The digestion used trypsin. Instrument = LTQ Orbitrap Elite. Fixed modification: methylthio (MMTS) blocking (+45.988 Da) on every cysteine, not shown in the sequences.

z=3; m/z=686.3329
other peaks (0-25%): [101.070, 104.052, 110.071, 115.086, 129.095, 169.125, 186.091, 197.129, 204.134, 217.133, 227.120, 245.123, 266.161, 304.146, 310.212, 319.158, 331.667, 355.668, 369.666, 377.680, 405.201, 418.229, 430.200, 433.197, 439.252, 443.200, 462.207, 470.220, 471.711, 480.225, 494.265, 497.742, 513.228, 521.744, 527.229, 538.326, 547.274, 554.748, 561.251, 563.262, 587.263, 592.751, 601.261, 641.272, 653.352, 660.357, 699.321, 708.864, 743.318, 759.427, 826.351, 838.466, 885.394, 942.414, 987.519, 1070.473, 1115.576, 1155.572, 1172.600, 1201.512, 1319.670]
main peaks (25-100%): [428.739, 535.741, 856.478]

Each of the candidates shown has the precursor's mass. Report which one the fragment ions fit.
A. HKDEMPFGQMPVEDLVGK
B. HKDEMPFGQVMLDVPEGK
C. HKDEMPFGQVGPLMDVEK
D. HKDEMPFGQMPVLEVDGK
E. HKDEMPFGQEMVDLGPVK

Selected: D, HKDEMPFGQMPVLEVDGK.

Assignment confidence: firm, 99%
Interpreted peaks: 204.134 is y2+, 319.158 is y3+, 418.229 is y4+, 547.274 is y5+, 660.357 is y6+, 759.427 is y7+, 856.478 is y8+, 428.739 is y8++, 987.519 is y9+, 494.265 is y9++, 1115.576 is y10+, 1172.600 is y11+, 1319.670 is y12+, 708.864 is y13++, 266.161 is b2+, 641.272 is b5+, 369.666 is b6++, 885.394 is b7+, 443.200 is b7++, 942.414 is b8+, 471.711 is b8++, 1070.473 is b9+, 535.741 is b9++, 1201.512 is b10+, 601.261 is b10++, 699.321 is b12++, 838.466 is y8-H2O+, 1155.572 is y11-NH3+, 527.229 is b9-NH3++, 592.751 is b10-NH3++, 197.129 is int PV, 310.212 is int PVL, 439.252 is int PVLE, 538.326 is int PVLEV, 561.251 is int PFGQM, 653.352 is int PVLEVD, 101.070 is Q immonium, 104.052 is M immonium, 110.071 is H immonium